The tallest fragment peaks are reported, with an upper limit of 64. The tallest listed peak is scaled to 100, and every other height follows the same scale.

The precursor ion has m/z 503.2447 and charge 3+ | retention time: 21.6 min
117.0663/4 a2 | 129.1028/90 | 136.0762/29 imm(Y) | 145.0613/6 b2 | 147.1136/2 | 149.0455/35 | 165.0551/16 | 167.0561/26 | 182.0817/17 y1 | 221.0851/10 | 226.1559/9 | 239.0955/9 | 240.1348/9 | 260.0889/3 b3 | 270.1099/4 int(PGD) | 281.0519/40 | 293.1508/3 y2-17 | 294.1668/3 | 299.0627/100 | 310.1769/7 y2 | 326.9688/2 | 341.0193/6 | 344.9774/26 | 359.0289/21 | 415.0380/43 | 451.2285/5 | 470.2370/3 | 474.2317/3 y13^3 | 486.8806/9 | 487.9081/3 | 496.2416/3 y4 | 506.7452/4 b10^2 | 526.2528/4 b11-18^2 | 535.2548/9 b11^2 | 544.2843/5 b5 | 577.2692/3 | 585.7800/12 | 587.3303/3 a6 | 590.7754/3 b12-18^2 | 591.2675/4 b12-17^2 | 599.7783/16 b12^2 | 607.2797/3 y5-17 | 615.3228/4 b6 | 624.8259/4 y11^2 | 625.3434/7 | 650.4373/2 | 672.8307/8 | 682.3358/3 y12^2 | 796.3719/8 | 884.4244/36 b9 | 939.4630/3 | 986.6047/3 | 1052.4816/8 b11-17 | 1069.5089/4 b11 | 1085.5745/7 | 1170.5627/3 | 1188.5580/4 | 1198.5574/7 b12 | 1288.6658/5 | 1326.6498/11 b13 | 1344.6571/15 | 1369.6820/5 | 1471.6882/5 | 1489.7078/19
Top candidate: SGDKRAPGDQGEKY (99%)
Elemental formula: C62H98N20O24; Calculated mass: 1506.7063 Da; Mass error: +4.0 ppm; Matched intensity: 26%; Bond coverage: 10 of 13; From protein: Cell surface glycoprotein MUC18 (MCAM, P43121); Position in protein: 628-641; Order not shown by the fragments: K4-R5, P7-D9

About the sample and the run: The sample was sourced from Homo sapiens. Sample conditions: extract: MHC class I immunoprecipitated peptides. The spectra come from peptides that were not subjected to protease digestion. Instrument | orbitrap.